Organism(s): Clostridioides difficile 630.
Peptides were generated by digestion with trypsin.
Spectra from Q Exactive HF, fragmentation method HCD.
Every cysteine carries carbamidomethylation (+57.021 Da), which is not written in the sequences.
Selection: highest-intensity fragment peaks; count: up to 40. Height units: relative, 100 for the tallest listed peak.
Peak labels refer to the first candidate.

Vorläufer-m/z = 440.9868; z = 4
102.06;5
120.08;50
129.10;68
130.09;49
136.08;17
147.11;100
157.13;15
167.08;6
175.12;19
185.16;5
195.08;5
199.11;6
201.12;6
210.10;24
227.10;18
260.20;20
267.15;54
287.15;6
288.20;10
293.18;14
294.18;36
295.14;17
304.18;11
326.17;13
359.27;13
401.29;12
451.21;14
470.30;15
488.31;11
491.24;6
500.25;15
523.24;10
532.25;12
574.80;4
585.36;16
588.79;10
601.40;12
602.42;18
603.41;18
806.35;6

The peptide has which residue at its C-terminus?
Lysine, symbol K.

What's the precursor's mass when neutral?
Neutral mass = 4 × (m/z − 1.00728) = 1759.918 Da.

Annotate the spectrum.
102.06 = immonium E, 120.08 = immonium F, 129.10 = y1-H2O, 130.09 = y1-NH3, 147.11 = y1, 199.11 = int PE-CO, 227.10 = int PE, 260.20 = y2, 287.15 = b2-NH3, 293.18 = y5++, 304.18 = b2, 326.17 = int PEV, 359.27 = y3, 451.21 = b3, 470.30 = y4-H2O, 488.31 = y4, 523.24 = b8-H2O++, 532.25 = b8++, 585.36 = y5, 588.79 = b9++, 806.35 = b6

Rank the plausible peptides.
FRM(+15.99)PEEKELPEVIK (prob. 99%)

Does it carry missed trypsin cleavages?
Cleavage did not occur after R2 and K7; the total is 2.

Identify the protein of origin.
Pyridoxal phosphate-dependent transferase (CD630_25020, Q182I8), residues 345 to 358.